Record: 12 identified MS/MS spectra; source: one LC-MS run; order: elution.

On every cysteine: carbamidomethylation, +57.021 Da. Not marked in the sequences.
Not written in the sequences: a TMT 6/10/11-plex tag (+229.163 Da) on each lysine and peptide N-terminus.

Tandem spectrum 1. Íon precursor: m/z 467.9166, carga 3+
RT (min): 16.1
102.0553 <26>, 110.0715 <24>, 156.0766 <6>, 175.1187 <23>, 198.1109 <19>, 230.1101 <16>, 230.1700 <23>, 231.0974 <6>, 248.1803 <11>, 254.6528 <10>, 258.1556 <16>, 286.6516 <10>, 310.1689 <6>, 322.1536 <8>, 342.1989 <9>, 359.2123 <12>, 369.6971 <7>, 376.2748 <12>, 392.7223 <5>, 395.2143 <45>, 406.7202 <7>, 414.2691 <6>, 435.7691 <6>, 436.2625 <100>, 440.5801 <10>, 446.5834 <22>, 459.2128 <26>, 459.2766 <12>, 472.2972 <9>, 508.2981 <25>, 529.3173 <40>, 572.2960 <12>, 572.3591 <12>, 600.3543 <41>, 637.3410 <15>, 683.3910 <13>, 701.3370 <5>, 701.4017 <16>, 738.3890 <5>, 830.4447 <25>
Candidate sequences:
- ELGATEIHM[+15.9949]R 0.99
What each peak is: 395.2143 y3-CH4SO | 600.3543 b4 | 529.3173 b3 | 459.2128 y3 | 102.0553 imm(E) | 830.4447 b6 | 508.2981 y4-CH4SO | 110.0715 imm(H) | 230.1700 tag ion | 175.1187 y1 | 446.5834 prec-CH4SO+++ | 198.1109 y3-CH4SO++ | 230.1101 y3++ | 701.4017 b5 | 258.1556 y2-CH4SO | 637.3410 y5-CH4SO | 683.3910 b5-H2O | 572.3591 a4 | 359.2123 b1 | 572.2960 y4 | 286.6516 y4++ | 254.6528 y4-CH4SO++ | 472.2972 b2 | 322.1536 y2 | 231.0974 internal TE | 738.3890 y6-CH4SO | 701.3370 y5

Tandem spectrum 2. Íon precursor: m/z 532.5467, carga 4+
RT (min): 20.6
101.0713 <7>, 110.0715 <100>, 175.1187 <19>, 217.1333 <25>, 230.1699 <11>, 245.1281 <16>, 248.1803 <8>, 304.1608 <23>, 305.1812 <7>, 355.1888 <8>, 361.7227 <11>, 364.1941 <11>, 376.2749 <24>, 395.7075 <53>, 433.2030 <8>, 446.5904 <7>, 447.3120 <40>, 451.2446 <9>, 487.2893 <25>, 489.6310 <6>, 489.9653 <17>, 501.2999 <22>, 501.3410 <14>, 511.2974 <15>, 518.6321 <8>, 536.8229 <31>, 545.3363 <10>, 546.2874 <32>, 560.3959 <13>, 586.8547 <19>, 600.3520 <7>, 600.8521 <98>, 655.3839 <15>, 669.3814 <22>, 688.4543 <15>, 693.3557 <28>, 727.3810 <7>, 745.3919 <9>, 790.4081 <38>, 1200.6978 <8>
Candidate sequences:
- KQEEVQHPFLEER 0.99
What each peak is: 110.0715 imm(H) | 600.8521 b6++ | 395.7075 y6++ | 790.4081 y6 | 546.2874 y4 | 536.8229 b5++ | 693.3557 y5 | 217.1333 internal PF-CO | 487.2893 b4++ | 304.1608 y2 | 669.3814 b7++ | 175.1187 y1 | 245.1281 internal PF | 230.1699 tag ion | 433.2030 y3 | 1200.6978 b6 | 446.5904 b7+++ | 101.0713 imm(Q)

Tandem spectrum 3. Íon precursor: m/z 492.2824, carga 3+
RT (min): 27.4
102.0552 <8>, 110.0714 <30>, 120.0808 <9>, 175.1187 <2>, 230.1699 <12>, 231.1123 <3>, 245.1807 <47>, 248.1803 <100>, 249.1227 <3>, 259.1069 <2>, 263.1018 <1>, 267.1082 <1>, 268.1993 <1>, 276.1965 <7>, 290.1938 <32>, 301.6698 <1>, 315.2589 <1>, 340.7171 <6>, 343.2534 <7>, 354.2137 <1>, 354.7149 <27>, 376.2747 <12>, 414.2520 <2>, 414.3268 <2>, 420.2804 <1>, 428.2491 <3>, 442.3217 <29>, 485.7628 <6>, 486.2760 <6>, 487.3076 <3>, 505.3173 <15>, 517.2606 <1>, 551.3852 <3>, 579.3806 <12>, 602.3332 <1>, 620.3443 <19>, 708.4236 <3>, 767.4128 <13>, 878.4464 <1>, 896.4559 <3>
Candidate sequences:
- LVHEFDEK 0.99
What each peak is: 290.1938 b3++ | 110.0714 imm(H) | 442.3217 b2 | 354.7149 b4++ | 620.3443 y3 | 505.3173 y2 | 767.4128 y4 | 376.2747 y1 | 579.3806 b3 | 230.1699 tag ion | 120.0808 imm(F) | 102.0552 imm(E) | 343.2534 b1 | 485.7628 b6++ | 486.2760 prec-H2O+++ | 428.2491 b5++ | 708.4236 b4 | 896.4559 y5 | 551.3852 a3 | 487.3076 y2-H2O | 414.3268 a2 | 301.6698 y3-H2O++ | 267.1082 internal HE | 517.2606 y6++ | 263.1018 internal FD | 315.2589 a1 | 602.3332 y3-H2O | 878.4464 y5-H2O

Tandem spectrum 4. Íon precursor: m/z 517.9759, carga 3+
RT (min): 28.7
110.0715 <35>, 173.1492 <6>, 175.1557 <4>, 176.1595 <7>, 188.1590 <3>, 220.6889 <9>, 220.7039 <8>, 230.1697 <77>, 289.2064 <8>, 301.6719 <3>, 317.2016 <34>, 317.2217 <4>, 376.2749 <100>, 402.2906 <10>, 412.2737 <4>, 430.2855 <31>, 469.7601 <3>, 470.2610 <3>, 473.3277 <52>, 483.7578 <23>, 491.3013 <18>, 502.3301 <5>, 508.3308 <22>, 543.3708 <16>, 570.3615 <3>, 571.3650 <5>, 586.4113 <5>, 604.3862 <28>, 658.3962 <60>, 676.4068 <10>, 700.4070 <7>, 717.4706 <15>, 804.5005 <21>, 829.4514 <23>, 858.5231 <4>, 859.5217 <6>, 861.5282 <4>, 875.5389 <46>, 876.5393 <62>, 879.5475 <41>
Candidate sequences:
- ELVEEHLPK 0.98
What each peak is: 376.2749 y1 | 230.1697 tag ion | 473.3277 y2 | 110.0715 imm(H) | 829.4514 b5 | 483.7578 b6++ | 543.3708 a3 | 700.4070 b4 | 586.4113 y3 | 571.3650 b3

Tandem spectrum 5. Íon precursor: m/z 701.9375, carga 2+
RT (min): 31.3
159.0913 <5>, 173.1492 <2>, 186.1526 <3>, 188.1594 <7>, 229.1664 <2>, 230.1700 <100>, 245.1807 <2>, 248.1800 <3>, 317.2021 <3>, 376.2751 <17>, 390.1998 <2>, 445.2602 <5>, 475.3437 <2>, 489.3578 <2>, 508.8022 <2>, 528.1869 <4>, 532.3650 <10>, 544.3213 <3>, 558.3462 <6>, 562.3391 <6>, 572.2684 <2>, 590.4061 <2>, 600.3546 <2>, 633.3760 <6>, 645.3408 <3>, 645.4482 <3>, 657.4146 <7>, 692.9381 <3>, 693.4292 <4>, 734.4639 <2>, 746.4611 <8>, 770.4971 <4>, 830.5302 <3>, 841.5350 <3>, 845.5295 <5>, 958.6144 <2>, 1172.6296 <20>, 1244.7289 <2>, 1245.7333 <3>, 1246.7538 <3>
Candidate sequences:
- SQLVLAGEK 0.99
What each peak is: 230.1700 tag ion | 376.2751 y1 | 746.4611 y5 | 657.4146 b4 | 633.3760 y4 | 558.3462 b3 | 562.3391 y3 | 445.2602 b2 | 845.5295 y6 | 693.4292 prec-NH3++ | 770.4971 b5 | 692.9381 prec-H2O++ | 841.5350 b6 | 317.2021 b1 | 958.6144 y7

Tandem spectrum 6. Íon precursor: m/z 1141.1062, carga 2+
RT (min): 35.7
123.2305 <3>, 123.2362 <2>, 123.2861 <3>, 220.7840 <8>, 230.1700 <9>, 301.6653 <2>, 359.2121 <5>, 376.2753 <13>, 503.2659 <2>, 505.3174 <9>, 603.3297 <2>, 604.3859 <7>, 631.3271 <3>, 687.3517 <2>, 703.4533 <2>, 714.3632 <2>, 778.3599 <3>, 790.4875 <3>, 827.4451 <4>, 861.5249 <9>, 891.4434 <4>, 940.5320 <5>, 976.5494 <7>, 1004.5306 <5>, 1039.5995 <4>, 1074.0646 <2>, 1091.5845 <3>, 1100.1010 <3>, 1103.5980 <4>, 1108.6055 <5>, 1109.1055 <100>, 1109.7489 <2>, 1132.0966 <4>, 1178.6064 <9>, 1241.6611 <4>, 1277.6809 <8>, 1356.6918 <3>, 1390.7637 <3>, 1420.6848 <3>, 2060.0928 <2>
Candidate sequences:
- EGSQM[+15.9949]LIVSDDASVVEK 0.99
What each peak is: 1109.1055 prec-CH4SO++ | 376.2753 y1 | 861.5249 y6 | 1178.6064 y9 | 505.3174 y2 | 230.1700 tag ion | 1277.6809 y10 | 976.5494 y7 | 604.3859 y3 | 359.2121 b1 | 1004.5306 b7 | 940.5320 b7-CH4SO | 1132.0966 prec-H2O++ | 1039.5995 b8-CH4SO | 1103.5980 b8 | 891.4434 b6 | 827.4451 b6-CH4SO | 1241.6611 b10-CH4SO | 631.3271 b4 | 1356.6918 b11-CH4SO | 1390.7637 y11 | 1420.6848 b11 | 1091.5845 y8 | 778.3599 b5 | 790.4875 y5 | 503.2659 b3 | 603.3297 a4 | 703.4533 y4 | 714.3632 b5-CH4SO

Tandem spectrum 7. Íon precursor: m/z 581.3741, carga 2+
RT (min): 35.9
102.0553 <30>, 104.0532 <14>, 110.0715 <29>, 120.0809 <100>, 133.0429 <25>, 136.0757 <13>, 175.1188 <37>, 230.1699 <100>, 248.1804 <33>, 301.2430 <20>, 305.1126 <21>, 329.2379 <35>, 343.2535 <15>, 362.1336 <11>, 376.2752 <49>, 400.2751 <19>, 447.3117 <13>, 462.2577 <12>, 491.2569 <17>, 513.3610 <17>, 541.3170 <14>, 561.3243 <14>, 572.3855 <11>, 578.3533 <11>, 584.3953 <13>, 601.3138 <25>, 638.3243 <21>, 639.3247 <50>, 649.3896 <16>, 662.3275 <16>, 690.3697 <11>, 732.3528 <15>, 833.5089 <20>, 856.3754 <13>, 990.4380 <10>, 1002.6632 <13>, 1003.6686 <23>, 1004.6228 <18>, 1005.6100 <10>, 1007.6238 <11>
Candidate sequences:
- VALAMAK 0.99
What each peak is: 230.1699 tag ion | 376.2752 y1 | 329.2379 b1 | 833.5089 y6 | 301.2430 a1 | 400.2751 b2 | 513.3610 b3 | 649.3896 y4 | 561.3243 y3-NH3 | 104.0532 imm(M) | 584.3953 b4 | 447.3117 y2 | 578.3533 y3

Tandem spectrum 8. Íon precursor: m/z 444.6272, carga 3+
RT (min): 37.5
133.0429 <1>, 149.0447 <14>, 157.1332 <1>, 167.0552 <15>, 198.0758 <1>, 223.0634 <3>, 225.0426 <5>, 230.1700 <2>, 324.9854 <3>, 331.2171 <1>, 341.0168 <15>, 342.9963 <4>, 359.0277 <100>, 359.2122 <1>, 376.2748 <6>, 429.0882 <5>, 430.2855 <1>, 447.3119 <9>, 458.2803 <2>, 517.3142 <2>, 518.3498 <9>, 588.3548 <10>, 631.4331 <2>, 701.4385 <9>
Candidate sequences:
- TVSAIIAAK 0.99
What each peak is: 588.3548 b4 | 701.4385 b5 | 447.3119 y2 | 518.3498 y3 | 376.2748 y1 | 230.1700 tag ion | 631.4331 y4 | 517.3142 b3 | 430.2855 b2 | 331.2171 b1

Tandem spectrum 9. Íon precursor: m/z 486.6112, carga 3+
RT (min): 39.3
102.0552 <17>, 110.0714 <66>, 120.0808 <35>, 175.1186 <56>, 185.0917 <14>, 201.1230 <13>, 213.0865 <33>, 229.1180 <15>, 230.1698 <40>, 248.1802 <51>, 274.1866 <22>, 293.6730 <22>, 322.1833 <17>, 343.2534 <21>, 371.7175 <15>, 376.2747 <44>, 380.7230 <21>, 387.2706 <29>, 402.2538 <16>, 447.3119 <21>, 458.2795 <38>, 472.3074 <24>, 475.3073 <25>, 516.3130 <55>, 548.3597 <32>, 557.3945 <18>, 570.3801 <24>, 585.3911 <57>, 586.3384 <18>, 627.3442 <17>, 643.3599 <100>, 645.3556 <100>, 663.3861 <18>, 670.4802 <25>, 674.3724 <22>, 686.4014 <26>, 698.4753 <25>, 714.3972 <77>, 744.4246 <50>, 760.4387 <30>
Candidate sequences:
- LDQGAVEELVR 0.99
What each peak is: 643.3599 b4 | 645.3556 y5 | 714.3972 b5 | 175.1186 y1 | 516.3130 y4 | 744.4246 y6 | 230.1698 tag ion | 458.2795 b2 | 387.2706 y3 | 686.4014 a5 | 274.1866 y2 | 343.2534 b1 | 586.3384 b3 | 627.3442 y5-H2O | 102.0552 imm(E) | 229.1180 internal VE | 201.1230 internal VE-CO

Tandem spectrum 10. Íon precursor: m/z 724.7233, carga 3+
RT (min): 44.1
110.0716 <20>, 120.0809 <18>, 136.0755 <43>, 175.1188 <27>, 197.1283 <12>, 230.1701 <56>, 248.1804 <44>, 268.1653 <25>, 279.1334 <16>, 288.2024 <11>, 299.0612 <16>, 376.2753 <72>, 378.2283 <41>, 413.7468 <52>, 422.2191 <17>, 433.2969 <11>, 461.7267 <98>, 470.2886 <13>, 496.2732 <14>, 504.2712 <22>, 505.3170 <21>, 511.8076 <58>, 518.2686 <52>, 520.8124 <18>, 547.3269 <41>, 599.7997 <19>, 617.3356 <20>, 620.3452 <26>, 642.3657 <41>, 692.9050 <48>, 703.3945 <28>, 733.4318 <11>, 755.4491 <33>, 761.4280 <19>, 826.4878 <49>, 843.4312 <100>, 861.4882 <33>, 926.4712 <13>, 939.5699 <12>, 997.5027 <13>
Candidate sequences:
- DPSIIAITAAM[+15.9949]PEGTGLNR 0.90
What each peak is: 843.4312 y8 | 230.1701 tag ion | 826.4878 b6 | 642.3657 b4 | 755.4491 b5 | 175.1188 y1 | 617.3356 y6 | 422.2191 y8++ | 997.5027 y10-CH4SO | 926.4712 y9-CH4SO | 939.5699 b7

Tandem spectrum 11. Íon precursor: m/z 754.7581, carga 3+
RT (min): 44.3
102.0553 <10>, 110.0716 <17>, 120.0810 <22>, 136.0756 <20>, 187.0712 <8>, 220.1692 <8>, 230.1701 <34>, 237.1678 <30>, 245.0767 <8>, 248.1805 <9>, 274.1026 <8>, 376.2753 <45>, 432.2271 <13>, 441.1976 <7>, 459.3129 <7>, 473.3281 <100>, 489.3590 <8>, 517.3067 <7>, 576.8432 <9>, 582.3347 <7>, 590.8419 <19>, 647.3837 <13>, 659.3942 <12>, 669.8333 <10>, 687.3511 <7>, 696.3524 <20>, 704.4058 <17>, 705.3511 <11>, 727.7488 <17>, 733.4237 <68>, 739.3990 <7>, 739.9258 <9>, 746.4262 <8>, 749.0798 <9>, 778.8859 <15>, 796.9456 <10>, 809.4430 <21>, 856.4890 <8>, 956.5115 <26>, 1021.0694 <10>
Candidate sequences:
- SDKPFFINANFM[+15.9949]K 0.99
What each peak is: 733.4237 prec-CH4SO+++ | 376.2753 y1 | 230.1701 tag ion | 120.0810 imm(F) | 590.8419 b6++ | 704.4058 b8++ | 432.2271 b2 | 647.3837 b7++ | 796.9456 b10++ | 749.0798 prec-NH3+++ | 739.9258 b9++ | 459.3129 y2-CH4SO | 582.3347 b6-NH3++ | 517.3067 b5++

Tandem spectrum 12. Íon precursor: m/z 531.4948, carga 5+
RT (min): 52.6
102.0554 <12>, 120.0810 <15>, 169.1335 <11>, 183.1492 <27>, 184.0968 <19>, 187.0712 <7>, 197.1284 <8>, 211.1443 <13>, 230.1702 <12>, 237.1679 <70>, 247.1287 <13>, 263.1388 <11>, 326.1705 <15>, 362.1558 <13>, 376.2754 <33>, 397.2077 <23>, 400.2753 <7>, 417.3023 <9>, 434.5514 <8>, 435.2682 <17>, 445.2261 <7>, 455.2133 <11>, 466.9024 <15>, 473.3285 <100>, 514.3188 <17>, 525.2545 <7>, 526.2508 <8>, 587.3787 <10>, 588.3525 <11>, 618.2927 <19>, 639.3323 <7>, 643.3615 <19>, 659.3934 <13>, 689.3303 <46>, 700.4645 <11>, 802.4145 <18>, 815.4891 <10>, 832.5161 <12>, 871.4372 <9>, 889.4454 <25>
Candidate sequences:
- DESGALSPVEEALVGTPIADPK 0.90
What each peak is: 473.3285 y2 | 237.1679 y2++ | 689.3303 b5 | 376.2754 y1 | 183.1492 internal PI-CO | 889.4454 b7 | 397.2077 internal PIAD | 618.2927 b4 | 802.4145 b6 | 435.2682 y6++ | 326.1705 internal PVE | 659.3934 y4 | 211.1443 internal PI | 102.0554 imm(E) | 230.1702 tag ion | 455.2133 internal PVEE | 588.3525 y3 | 169.1335 internal PV-CO | 871.4372 b7-H2O | 526.2508 internal PVEEA | 197.1284 internal PV | 639.3323 internal PVEEAL | 187.0712 internal AD

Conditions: The sample derives from Oceanidesulfovibrio marinus. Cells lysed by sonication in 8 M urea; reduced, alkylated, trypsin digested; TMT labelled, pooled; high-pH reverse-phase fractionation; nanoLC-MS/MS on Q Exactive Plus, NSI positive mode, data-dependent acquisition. Sample details: run type: fraction series; strain: CS1; material: cells. Digestion was done with trypsin. Fragment spectra were generated by HCD and measured on Q Exactive Plus.